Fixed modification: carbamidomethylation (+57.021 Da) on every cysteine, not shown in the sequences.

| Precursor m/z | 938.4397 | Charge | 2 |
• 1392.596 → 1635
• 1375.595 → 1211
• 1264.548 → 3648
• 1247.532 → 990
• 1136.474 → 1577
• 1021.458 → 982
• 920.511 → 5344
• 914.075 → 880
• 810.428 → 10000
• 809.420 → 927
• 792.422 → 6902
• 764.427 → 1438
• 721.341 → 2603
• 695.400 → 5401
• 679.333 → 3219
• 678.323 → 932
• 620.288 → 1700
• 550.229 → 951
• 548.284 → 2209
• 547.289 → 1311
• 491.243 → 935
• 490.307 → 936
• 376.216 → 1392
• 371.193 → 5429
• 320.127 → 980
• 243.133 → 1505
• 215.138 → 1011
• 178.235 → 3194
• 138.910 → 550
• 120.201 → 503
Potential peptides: {"IEQLQQDNWTEDQTK": "99%"}
PTMs: none
Chemical formula: C79H122N22O31
Error: +0.1 ppm
Explained intensity: 35%
Backbone bonds with an ion: 10 of 14
Protein: Uncharacterized protein LOC113498285 (LOC113498285, A0A7E5W162)
Location: 63-77
Species: Trichoplusia ni
Ion assignments:
376.216,y(3)
491.243,y(4)
620.288,y(5)
721.341,y(6)
1021.458,y(8)
1136.474,y(9)
1264.548,y(10)
1392.596,y(11)
243.133,b(2)
371.193,b(3)
1247.532,y(10)-NH3
1375.595,y(11)-NH3
215.138,a(2)

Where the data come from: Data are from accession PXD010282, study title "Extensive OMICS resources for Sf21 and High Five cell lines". Species in the dataset: Spodoptera frugiperda and Trichoplusia ni. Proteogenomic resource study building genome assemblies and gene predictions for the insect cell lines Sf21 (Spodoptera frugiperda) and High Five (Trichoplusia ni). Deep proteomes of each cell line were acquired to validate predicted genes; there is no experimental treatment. Recorded for this sample: strain: High Five; material: cells; extract: tryptic peptides, high pH reversed-phase prefractionated; method: MaxQuant Andromeda peak list, HCD FTMS. Proteins were proteolysed with trypsin. Peaks come from MaxQuant's processed lists, in which most multiply charged fragments are given as 1+.